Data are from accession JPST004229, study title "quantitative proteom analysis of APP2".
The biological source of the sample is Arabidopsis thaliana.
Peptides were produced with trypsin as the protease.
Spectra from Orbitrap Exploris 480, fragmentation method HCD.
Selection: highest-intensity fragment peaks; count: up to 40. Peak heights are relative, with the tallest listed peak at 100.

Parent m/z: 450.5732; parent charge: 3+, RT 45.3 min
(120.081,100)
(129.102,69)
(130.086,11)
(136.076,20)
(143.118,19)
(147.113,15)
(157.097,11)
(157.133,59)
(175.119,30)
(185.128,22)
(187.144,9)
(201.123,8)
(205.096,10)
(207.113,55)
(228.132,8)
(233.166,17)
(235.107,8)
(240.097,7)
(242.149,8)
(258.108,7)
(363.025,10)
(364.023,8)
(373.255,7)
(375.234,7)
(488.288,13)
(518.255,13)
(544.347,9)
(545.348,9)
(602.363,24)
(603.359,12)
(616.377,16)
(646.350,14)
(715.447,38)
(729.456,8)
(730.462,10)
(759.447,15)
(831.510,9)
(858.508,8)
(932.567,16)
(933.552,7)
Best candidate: SFEQVLKDIDR (confidence 99%)
Theoretical neutral mass: 1348.6987 Da; Precursor mass error: -0.7 ppm; Bond coverage: 6 of 10; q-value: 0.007; Measured neutral mass: 1348.698 Da; Residues whose order the peaks leave open: S1-F2, E3-Q4, D8-D10
Ion assignments: 120.081 is immonium F | 175.119 is y1 | 207.113 is a2 | 235.107 is b2 | 518.255 is y4 | 646.350 is y5 | 759.447 is y6 | 858.508 is y7